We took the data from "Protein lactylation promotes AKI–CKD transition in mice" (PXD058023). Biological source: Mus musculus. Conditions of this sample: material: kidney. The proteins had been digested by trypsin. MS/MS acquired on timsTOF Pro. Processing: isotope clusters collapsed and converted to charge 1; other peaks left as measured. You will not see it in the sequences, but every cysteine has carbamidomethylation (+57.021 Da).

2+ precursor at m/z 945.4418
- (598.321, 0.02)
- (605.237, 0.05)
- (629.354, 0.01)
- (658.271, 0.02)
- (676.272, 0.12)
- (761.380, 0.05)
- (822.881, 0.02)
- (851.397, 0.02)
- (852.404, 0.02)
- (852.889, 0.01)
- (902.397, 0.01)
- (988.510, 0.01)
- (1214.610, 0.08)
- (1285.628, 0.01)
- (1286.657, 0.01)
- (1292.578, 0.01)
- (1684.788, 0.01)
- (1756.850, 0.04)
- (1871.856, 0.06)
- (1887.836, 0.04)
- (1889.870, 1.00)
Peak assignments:
mz,ion
1889.870,precursor
676.272,b6
1214.610,y9
761.380,y5
605.237,b5
1756.850,b14
598.321,y4
658.271,b6-18
851.397,y13^2+
1285.628,y10
1292.578,b11
988.510,y7
1684.788,y13-17
Proposed peptide: TSCQQAPEQVYK(hib)HID (fairly confident, 85%); else anything else (doubtful, 15%)
Chemical formula: C80H124N22O29S
Calculated mass: 1888.8625 Da
Mass error: +3.4 ppm
Explained intensity: 89%
Cleavages seen: 7 of 14
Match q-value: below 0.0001
Protein: Cholinephosphotransferase 1 (Chpt1, Q8C025)
Protein positions: 384-398
Protein's organism: Mus musculus
Precursor neutral mass: 1888.869 Da